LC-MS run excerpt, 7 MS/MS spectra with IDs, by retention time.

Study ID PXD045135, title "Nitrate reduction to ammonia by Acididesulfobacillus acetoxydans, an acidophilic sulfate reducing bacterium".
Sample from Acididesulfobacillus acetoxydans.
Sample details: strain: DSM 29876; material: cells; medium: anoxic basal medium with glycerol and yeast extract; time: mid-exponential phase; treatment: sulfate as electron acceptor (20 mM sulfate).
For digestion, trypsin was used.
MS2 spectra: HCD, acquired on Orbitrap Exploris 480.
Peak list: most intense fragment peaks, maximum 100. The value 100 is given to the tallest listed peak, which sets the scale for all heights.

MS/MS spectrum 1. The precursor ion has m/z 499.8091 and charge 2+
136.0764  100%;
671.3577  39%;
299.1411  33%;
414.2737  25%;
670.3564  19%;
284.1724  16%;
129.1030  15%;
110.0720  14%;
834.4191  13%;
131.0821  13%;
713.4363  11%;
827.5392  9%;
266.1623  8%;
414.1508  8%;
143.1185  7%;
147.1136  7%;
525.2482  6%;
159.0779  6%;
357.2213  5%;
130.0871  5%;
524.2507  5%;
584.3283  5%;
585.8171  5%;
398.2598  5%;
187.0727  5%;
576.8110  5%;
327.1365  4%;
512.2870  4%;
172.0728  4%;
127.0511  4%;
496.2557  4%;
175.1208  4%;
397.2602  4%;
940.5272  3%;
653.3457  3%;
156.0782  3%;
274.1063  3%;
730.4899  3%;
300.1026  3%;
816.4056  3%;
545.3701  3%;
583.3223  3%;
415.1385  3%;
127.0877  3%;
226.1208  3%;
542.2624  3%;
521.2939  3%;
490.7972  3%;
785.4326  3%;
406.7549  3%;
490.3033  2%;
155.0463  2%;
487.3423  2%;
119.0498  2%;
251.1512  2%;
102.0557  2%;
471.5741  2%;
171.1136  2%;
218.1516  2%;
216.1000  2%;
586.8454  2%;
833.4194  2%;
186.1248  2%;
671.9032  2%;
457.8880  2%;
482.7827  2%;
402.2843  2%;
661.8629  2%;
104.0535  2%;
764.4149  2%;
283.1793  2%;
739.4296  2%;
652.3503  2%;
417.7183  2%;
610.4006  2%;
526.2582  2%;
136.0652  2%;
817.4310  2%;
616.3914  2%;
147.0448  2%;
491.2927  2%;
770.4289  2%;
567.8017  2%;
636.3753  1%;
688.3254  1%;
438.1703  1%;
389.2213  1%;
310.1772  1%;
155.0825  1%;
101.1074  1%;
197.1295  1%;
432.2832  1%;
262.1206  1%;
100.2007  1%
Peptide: GNPGKLTLAK - 90%
Modified residues: none
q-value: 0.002
Precursor neutral mass: 997.604 Da
Interpreted peaks: 147.11 (y1); 218.15 (y2); 432.28 (y4); 545.37 (y5); 730.49 (y7); 827.54 (y8); 414.27 (y8^2+); 172.07 (b2); 129.10 (y1-18); 130.09 (y1-17); 155.05 (b2-17); 490.80 (prec-18^2+); 491.29 (prec-17^2+); 101.11 (imm. K)

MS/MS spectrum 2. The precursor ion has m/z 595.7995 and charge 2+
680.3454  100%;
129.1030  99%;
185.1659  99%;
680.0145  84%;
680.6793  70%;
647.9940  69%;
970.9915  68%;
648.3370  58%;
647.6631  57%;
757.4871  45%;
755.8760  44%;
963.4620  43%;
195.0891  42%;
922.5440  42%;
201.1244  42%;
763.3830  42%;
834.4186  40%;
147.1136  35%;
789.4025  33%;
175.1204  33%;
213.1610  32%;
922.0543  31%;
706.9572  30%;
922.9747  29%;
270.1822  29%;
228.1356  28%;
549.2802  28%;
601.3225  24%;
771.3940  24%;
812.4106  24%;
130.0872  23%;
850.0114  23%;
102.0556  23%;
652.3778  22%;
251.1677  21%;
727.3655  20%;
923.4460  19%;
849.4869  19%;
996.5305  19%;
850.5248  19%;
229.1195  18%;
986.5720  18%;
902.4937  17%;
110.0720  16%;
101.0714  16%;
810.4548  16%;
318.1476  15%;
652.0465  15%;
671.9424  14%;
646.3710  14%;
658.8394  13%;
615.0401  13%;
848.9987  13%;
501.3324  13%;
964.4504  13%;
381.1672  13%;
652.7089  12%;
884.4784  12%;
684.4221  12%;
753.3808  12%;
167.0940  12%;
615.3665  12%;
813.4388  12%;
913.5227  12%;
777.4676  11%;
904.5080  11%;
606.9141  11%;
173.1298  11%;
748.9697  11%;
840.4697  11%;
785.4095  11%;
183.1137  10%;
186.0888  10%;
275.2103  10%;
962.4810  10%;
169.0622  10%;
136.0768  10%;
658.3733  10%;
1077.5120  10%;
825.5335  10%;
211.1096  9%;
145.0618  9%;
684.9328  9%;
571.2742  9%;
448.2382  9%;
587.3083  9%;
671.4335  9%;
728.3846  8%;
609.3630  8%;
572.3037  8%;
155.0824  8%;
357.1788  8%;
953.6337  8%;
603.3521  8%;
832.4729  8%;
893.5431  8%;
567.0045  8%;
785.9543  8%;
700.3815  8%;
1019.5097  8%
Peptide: LNEADVTAAMR - 90%
Modified residues: none
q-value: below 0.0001
Precursor neutral mass: 1189.584 Da
Interpreted peaks: 175.12 (y1); 448.24 (y4); 549.28 (y5); 763.38 (y7); 834.42 (y8); 963.46 (y9); 1077.51 (y10); 228.14 (b2); 357.18 (b3); 211.11 (b2-17); 102.06 (imm. E)

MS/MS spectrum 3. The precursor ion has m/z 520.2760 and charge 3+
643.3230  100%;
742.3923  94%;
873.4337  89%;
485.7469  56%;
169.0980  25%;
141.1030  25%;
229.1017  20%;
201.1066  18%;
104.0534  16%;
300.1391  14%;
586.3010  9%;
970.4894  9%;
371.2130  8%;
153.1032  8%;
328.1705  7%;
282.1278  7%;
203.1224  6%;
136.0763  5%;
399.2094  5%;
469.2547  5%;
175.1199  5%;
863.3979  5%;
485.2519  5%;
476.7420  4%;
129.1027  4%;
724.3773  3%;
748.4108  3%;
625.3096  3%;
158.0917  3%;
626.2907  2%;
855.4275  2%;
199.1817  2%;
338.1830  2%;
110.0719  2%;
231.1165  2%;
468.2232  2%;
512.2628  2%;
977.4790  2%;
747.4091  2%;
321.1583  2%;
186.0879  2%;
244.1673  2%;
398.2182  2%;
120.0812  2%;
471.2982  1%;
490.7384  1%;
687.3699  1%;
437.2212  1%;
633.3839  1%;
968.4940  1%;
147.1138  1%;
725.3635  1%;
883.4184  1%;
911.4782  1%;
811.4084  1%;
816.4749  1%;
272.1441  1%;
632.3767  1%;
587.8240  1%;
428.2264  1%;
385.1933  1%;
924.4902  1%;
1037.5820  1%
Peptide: NAAQHLLDNIAGGHK - 90%
Modified residues: none
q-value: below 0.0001
Precursor neutral mass: 1557.806 Da
Interpreted peaks: 147.11 (y1); 398.22 (y4); 469.25 (y5); 811.41 (y8); 924.49 (y9); 1037.58 (y10); 587.82 (y11^2+); 687.37 (y13^2+); 186.09 (b2); 748.41 (b7); 977.48 (b9); 129.10 (y1-18); 158.09 (a2); 110.07 (imm. H)
Probable co-eluting peptide: APMVGTFYR/2 at m/z 521.27, with 169.10 (b2); 175.12 (y1); 300.14 (b3); 338.18 (y2); 399.21 (b4); 485.25 (y3); 586.30 (y4); 643.32 (y5); 742.39 (y6); 873.43 (y7); 970.49 (y8)

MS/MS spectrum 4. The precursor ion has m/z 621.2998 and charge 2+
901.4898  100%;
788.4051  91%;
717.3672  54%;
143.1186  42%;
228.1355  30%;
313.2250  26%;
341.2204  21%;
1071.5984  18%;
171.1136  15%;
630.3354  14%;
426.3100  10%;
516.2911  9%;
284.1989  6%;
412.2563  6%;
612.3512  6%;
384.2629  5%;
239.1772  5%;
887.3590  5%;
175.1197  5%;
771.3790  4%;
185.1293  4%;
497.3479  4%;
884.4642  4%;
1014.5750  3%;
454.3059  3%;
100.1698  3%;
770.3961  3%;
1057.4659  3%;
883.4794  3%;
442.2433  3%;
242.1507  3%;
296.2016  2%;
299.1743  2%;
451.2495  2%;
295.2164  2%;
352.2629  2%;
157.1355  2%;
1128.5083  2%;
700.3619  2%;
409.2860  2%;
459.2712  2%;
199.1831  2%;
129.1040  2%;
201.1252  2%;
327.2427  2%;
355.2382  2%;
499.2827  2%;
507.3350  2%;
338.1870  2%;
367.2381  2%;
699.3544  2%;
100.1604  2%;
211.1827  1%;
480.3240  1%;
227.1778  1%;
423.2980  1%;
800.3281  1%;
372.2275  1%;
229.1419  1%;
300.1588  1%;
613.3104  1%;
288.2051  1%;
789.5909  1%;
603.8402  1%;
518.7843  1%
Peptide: IAGLSSEMDYR - 90%
Modified residues: none
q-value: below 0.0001
Precursor neutral mass: 1240.585 Da
Interpreted peaks: 175.12 (y1); 338.19 (y2); 800.33 (y6); 887.36 (y7); 1057.47 (y9); 1128.51 (y10); 185.13 (b2); 242.15 (b3); 355.24 (b4); 771.38 (b8-18); 157.14 (a2); 327.24 (a4)
Probable co-eluting peptide: GIGILASNGGNIR/2 at m/z 621.36, with 171.11 (b2); 228.14 (b3); 288.21 (y2); 341.22 (b4); 454.31 (b5); 459.27 (y4); 516.29 (y5); 630.34 (y6); 717.37 (y7); 788.41 (y8); 901.49 (y9); 1014.58 (y10); 1071.60 (y11)

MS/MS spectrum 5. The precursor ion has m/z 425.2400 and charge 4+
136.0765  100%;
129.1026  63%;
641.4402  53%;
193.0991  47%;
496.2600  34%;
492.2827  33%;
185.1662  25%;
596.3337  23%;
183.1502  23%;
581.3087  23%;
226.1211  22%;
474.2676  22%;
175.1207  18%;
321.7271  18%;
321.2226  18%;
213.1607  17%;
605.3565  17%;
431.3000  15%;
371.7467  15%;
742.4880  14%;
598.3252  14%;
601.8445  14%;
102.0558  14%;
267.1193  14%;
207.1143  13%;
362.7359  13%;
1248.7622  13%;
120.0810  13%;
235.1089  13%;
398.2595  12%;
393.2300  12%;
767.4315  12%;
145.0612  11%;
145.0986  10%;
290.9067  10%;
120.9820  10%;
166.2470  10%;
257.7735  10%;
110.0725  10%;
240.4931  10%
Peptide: GYKFPEYATPIKVGK - 90%
Modified residues: none
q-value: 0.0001
Precursor neutral mass: 1696.931 Da
Interpreted peaks: 431.30 (y4); 641.44 (y6); 321.22 (y6^2+); 742.49 (y7); 371.75 (y7^2+); 601.84 (y11^2+); 496.26 (b4); 129.10 (y1-18); 362.74 (y7-18^2+); 398.26 (y8-18^2+); 193.10 (a2); 207.11 (YA-28 internal); 235.11 (YA internal); 102.06 (imm. E); 120.08 (imm. F); 136.08 (imm. Y)

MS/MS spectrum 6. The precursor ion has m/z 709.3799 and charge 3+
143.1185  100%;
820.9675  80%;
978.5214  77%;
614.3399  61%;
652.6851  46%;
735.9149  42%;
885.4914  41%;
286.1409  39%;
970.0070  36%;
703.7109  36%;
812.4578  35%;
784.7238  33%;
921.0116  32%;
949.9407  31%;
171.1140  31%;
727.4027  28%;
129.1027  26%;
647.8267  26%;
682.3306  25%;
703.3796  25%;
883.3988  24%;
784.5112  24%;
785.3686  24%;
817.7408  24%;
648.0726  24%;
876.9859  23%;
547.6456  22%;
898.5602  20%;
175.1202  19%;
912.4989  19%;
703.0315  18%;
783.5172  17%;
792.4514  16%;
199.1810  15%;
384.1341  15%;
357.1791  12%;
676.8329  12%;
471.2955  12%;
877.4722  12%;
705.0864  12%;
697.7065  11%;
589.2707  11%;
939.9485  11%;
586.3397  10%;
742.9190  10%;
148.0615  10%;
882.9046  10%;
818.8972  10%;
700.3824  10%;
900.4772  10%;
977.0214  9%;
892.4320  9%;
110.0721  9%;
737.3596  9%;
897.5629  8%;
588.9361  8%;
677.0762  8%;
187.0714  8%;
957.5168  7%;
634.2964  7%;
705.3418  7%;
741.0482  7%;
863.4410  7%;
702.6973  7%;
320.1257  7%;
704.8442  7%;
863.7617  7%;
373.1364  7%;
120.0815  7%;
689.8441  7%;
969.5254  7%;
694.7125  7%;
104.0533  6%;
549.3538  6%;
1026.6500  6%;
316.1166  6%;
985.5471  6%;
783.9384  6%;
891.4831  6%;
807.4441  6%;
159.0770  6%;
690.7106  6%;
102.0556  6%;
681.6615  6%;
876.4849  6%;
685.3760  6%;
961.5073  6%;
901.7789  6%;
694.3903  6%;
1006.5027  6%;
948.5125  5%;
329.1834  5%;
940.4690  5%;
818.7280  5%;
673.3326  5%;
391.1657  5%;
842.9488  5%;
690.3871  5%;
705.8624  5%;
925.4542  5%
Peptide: GIDAEGLGLETERGALRVNR - 90%
Modified residues: none
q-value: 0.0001
Precursor neutral mass: 2125.118 Da
Interpreted peaks: 175.12 (y1); 471.30 (y8^2+); 586.34 (y10^2+); 735.91 (y13^2+); 792.45 (y14^2+); 820.97 (y15^2+); 885.49 (y16^2+); 921.01 (y17^2+); 614.34 (y17^3+); 978.52 (y18^2+); 652.69 (y18^3+); 171.11 (b2); 286.14 (b3); 357.18 (b4); 727.40 (y13-17^2+); 783.94 (y14-17^2+); 812.46 (y15-17^2+); 876.48 (y16-18^2+); 912.50 (y17-17^2+); 969.53 (y18-18^2+); 970.01 (y18-17^2+); 143.12 (a2); 329.18 (a4); 703.38 (prec-18^3+); 703.71 (prec-17^3+); 159.08 (DA-28 internal); 187.07 (DA internal); 316.12 (DAE internal); 373.14 (DAEG internal); 102.06 (imm. E)

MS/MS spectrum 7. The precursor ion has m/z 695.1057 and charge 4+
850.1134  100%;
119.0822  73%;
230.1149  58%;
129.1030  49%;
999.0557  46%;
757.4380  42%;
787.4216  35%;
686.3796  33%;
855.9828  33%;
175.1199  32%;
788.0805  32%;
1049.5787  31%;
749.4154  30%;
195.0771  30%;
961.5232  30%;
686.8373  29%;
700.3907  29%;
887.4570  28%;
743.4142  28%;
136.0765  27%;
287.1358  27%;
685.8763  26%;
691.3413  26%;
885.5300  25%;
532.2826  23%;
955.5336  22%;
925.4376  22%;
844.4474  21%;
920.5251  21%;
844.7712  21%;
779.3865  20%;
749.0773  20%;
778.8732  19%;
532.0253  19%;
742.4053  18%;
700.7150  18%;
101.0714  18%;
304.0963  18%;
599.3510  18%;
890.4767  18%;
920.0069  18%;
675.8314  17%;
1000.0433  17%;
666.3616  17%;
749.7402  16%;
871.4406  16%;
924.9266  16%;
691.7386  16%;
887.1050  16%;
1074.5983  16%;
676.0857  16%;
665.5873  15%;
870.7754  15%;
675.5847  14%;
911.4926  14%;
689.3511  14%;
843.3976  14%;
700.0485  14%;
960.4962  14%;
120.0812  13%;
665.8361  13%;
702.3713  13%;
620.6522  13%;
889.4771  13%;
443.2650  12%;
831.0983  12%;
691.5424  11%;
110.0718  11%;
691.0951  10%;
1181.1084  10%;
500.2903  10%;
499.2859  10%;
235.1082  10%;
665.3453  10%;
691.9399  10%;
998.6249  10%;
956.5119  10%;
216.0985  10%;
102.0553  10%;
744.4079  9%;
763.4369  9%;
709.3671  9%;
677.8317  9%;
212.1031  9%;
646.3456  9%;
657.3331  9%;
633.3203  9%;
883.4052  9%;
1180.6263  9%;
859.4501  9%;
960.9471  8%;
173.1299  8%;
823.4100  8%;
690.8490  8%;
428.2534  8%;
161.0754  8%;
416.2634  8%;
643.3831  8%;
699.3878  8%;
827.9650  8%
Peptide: TQGMDFTSAQGKQAEAQLKNNILQR - 99%
Modified residues: none
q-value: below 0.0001
Precursor neutral mass: 2776.394 Da
Interpreted peaks: 175.12 (y1); 416.26 (y3); 643.38 (y5); 757.44 (y6); 885.53 (y7); 443.27 (y7^2+); 998.62 (y8); 599.35 (y10^2+); 699.39 (y12^2+); 763.44 (y13^2+); 855.98 (y15^2+); 920.01 (y16^2+); 955.53 (y17^2+); 999.06 (y18^2+); 666.36 (y18^3+); 1049.58 (y19^2+); 700.05 (y19^3+); 749.08 (y20^3+); 1180.63 (y21^2+); 787.42 (y21^3+); 831.10 (y22^3+); 850.11 (y23^3+); 230.11 (b2); 287.14 (b3); 911.49 (y16-17^2+); 212.10 (b2-18); 690.85 (prec-17^4+); 304.10 (GMD internal); 101.07 (imm. Q); 102.06 (imm. E); 120.08 (imm. F); 691.10 (prec-17^4+ iso1); 691.34 (prec-17^4+ iso2); 749.42 (y20^3+ iso1)
Probable co-eluting peptide: EGKLAFPEELVR/2 at m/z 694.39, with 428.25 (b4); 499.29 (b5); 743.41 (b7); 889.48 (y7)